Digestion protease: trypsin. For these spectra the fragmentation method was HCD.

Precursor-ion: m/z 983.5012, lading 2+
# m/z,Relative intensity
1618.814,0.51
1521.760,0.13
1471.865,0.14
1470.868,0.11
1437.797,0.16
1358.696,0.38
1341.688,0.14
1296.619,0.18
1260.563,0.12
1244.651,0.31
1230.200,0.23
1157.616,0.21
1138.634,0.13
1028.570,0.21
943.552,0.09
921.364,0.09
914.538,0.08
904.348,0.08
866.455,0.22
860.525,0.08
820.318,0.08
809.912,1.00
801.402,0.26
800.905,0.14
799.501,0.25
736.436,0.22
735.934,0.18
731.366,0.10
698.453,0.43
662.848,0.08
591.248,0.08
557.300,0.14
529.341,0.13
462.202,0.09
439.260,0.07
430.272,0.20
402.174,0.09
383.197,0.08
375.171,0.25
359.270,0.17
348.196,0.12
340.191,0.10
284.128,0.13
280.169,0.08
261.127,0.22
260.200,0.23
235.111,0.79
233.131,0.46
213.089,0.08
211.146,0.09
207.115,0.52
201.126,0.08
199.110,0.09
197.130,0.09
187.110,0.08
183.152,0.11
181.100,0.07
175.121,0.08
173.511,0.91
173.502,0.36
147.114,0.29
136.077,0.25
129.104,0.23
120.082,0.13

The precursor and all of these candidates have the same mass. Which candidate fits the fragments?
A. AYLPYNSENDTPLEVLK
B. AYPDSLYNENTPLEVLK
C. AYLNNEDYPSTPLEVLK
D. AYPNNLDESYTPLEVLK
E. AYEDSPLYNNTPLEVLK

Candidate A. Match counts for b and y ions: 15 for A, 7 for B, 10 for C, 7 for D and 7 for E.

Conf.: 99%
Peak identities: y1-H2O (129.10), imm(Y) (136.08), y1 (147.11), TP-H2O internal (181.10), LP-CO internal (183.15), TP internal (199.11), a2 (207.12), LP internal (211.15), PY-CO internal (233.13), b2 (235.11), y2 (260.20), PY internal (261.13), PLE internal (340.19), b3 (348.20), y3 (359.27), PYN internal (375.17), PLEV internal (439.26), PYNS internal (462.20), PYNSE internal (591.25), y6 (698.45), y7 (799.50), y14-H2O++ (800.91), y14-NH3++ (801.40), y14++ (809.91), y15++ (866.46), y8 (914.54), y9 (1028.57), y10 (1157.62), y11 (1244.65), y12 (1358.70), y13 (1521.76), y14 (1618.81)